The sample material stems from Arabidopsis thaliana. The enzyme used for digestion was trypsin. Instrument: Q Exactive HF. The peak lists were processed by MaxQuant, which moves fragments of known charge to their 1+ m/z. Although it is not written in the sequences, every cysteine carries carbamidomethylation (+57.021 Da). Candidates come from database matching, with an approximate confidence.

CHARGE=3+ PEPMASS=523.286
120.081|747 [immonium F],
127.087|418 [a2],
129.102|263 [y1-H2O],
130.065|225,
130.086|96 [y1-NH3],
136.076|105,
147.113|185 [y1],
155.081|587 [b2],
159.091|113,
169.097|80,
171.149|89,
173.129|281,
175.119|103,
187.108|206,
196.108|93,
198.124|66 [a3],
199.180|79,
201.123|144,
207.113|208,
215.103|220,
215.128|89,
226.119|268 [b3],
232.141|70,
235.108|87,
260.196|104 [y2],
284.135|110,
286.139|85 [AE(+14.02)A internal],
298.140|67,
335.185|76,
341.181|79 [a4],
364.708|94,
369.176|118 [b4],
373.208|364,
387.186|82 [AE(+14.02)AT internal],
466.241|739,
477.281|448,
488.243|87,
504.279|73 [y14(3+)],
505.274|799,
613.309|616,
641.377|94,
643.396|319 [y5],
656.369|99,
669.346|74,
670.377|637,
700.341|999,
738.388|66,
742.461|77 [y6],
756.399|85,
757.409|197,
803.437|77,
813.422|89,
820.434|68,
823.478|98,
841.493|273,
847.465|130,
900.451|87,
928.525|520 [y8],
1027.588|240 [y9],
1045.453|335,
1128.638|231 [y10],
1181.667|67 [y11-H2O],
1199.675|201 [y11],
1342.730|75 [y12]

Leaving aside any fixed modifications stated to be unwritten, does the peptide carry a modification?
The answer is yes: methylation on E4.

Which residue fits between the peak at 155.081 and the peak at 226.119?
A difference of 71.038 is observed; it matches alanine (A), residue mass 71.037.

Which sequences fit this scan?
* GPAE(+14.02)ATVDAVHFVLK (prob. 90%)